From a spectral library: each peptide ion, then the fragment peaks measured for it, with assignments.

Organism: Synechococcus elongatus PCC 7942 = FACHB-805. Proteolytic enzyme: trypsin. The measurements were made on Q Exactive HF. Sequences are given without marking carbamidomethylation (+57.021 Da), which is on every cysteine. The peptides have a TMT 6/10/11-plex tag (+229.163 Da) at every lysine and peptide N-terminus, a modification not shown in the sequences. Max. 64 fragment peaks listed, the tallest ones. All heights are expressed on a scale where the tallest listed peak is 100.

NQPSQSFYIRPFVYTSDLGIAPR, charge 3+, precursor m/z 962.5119
1788.86 6
1574.83 5 y14-17
1435.76 32 y13
1364.70 21
1364.20 6
1294.67 5 b9
1215.62 13 b19^2
1207.63 21 y21^2
1191.64 5 y11
1181.58 9 b8
1130.57 27 b17^2
1122.06 5 b17-17^2
1092.57 11 y10
1018.52 13 b7
956.84 10 p-17^3
946.44 16
945.45 8
929.51 7 y9
919.44 7
871.45 10 b6
853.43 6 b6-18
828.46 5 y8
784.42 7 b5
725.89 11 b10^2
656.36 6 b4
626.40 100 y6
574.26 6
546.27 6
513.31 8 y5
472.27 51 b2
444.28 28 a2
436.23 6
427.22 8
411.20 9
380.16 6
376.28 5
361.24 17
344.21 53 b1
344.20 5 internal PFV
343.21 11 y3
340.16 8
326.18 15 y3-17
316.22 14 a1
272.17 24 y2
255.15 51 y2-17
253.17 5
249.16 5
248.18 10
245.13 10 internal PF
230.17 56 tag ion
229.13 5
217.13 7 internal PF-28
212.14 8
188.16 6
176.16 6
175.12 34 y1
173.15 5
158.09 11 y1-17
157.11 5 y1-18
140.08 10
136.08 33 imm Y
120.08 22 imm F
115.09 11
112.09 13 imm R-17
Confidence: very high, 99%

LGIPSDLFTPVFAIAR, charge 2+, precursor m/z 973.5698
1789.01 9
1717.98 4
1624.72 3
1604.89 10 y15 isotope
1603.88 6 y15
1434.78 47 y13 isotope
1433.78 36 y13
1416.77 3
1390.76 4
1336.73 3 y12
1173.67 4 b9
1155.66 3 b9-18
1134.67 21 y10
1118.48 8
1082.96 4
1072.62 5 b8
1021.58 3 y9
1008.59 5
925.56 6 b7
874.51 4 y8
845.53 4
812.47 16 b6
773.47 10 y7
727.28 6
685.41 18
673.48 5
643.31 4
612.25 8
570.38 4
560.40 5
513.36 44 b3
489.36 8
485.36 47 a3
471.31 6
447.15 4
429.18 4
415.23 8 internal PVFA
413.20 5 internal IPSD
400.28 100 b2
385.21 3
376.28 23
372.28 5 a2
358.23 8
344.20 7 internal PVF
343.25 28 b1
315.26 20 a1
309.11 8
300.12 10 internal PSD
248.18 6
246.16 4 y2
230.17 76 tag ion
229.13 4 y2-17
212.10 6
201.12 3
197.13 8 internal PV
188.16 6
186.15 3
176.16 5
175.12 23 y1
173.15 4
169.13 8 internal PV-28
158.09 5 y1-17
136.08 9
120.08 11 imm F
Confidence: very high, 99%

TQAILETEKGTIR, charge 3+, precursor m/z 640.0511
1607.90 7
1603.88 11
1601.89 6
1459.87 7 y11
1388.83 8 y10
1275.75 16 y9
1162.66 14 y8
1033.62 10 y7
885.52 15 b6
881.01 51
880.51 24
872.00 10
858.99 9
844.99 11
815.98 9 b11^2
806.97 7 b11-18^2
803.53 5 y5
801.98 7
794.47 15 y12^2
793.96 7
785.96 6 y12-17^2
785.46 5 y12-18^2
765.45 5 b10^2
756.48 18 b5
736.94 6 b9^2
730.44 10 y11^2
643.40 38 b4
638.38 8 y9^2
634.05 15 p-18^3
625.38 22
622.36 6
615.40 7 a4
581.84 8 y8^2
530.31 53 b3
517.31 25 y7^2
502.32 8 a3
459.28 25 b2
446.27 7 y4
402.27 19 y5^2
381.73 10
376.28 8
351.73 8
331.22 18 b1
303.22 9 a1
301.15 6
288.20 7 y2
287.19 8
248.18 70
230.17 100 tag ion
230.11 6
215.14 5 internal TI
188.16 12
186.15 6
176.16 13
175.12 69 y1
173.15 8
158.14 6
158.09 11 y1-17
136.08 10
120.08 9
116.07 7
115.09 6
112.09 8 imm R-17
110.07 20
Confidence: very high, 99%

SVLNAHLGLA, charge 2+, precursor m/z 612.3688
1065.61 2
714.43 54 b5
686.44 11 a5
643.40 36 b4
615.40 2 a4
529.35 10 b3
511.30 7 b8^2
489.36 3
488.72 7
488.22 5
482.79 3 b7^2
480.31 5
473.29 2
426.25 16 b6^2
416.27 8 b2
412.25 17
403.74 5
402.22 5
388.28 2 a2
376.28 7
358.23 2
357.72 2
353.22 3
352.19 5
343.25 6
339.22 2
317.20 4 b1
315.26 2
307.19 2
272.17 2
270.66 2
255.15 3
251.15 4 internal HL
248.18 19
248.14 2
246.16 3
230.17 31 tag ion
226.12 4
223.16 3 internal HL-28
211.14 2
203.14 2 y2
201.12 2
199.07 2
188.16 4
186.15 2
183.15 5
181.11 3
176.16 2
175.12 20
173.15 2
173.13 2
171.11 4 internal LG
167.09 3
158.09 6
146.10 2
143.12 3 internal LG-28
141.10 2
136.08 10
120.08 12
116.07 3
115.09 4
112.11 2
112.09 3
110.07 100 imm H
Confidence: very high, 99%